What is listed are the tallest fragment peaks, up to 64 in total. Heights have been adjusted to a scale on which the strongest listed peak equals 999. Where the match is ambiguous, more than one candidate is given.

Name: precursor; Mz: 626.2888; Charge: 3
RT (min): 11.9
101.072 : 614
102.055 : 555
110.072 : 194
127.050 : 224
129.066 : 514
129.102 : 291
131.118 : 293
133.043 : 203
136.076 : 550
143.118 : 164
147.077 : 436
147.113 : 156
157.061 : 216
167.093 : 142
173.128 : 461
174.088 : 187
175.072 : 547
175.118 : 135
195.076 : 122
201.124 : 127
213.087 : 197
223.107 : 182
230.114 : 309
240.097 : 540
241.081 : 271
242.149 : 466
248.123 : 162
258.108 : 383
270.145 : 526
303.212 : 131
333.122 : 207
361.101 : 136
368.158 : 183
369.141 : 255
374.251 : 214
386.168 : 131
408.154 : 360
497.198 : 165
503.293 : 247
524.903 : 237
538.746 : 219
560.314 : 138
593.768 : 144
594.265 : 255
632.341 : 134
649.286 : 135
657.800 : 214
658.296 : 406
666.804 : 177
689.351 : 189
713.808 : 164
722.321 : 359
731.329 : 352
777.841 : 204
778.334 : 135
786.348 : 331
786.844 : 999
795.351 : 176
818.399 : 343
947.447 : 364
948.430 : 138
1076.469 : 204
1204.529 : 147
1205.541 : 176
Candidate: SSLQEQQEEE(cam)EEARK
Chance of being right: 25%
Runners-up: SSLQEQQEEEE(cam)EARK (25%); SSLQEQQEEEEE(cam)ARK (25%)
Measured neutral mass: 1875.845 Da
Interpreted peaks, taking the likeliest candidate:
147.11 y_1 +K
303.21 y_2 +R
374.25 y_3 +A
503.29 y_4 +E
632.34 y_5 +E
818.40 y_6 +E(cam)
947.45 y_7 +E
1076.47 y_8 +E
538.75 y_8++
1204.53 y_9 +Q
666.80 y_10++ +Q
731.33 y_11++ +E
795.35 y_12++ +Q
175.07 b_2 +SS
129.10 y_1-H2O
593.77 y_9-H2O++
594.27 y_9-NH3++
657.80 y_10-H2O++
658.30 y_10-NH3++
722.32 y_11-H2O++
786.35 y_12-H2O++
786.84 y_12-NH3++
157.06 b_2-H2O
270.15 b_3-H2O
147.08 a_2
173.13 int(SL-CO)
201.12 int(SL)
230.11 int(QE-CO)
240.10 int(QE-H2O)
242.15 int(LQ)
258.11 int(QE)
368.16 int(QEQ-H2O)
386.17 int(QEQ)
101.07 imm(Q)
102.06 imm(E)
1205.54 y_9 M+1

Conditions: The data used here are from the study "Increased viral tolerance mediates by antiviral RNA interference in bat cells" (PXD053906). Species sampled: Pteropus alecto. Experimental condition: strain: PaKi (bat kidney cell line); material: cell lysate immunoprecipitate; treatment: Sindbis virus (SINV-GFP) infection; dose: MOI 0.5; time: 24 h post infection; extract: J2 anti-dsRNA antibody pull-down. enzyme=trypsin. Acquisition: HCD on Q Exactive HF.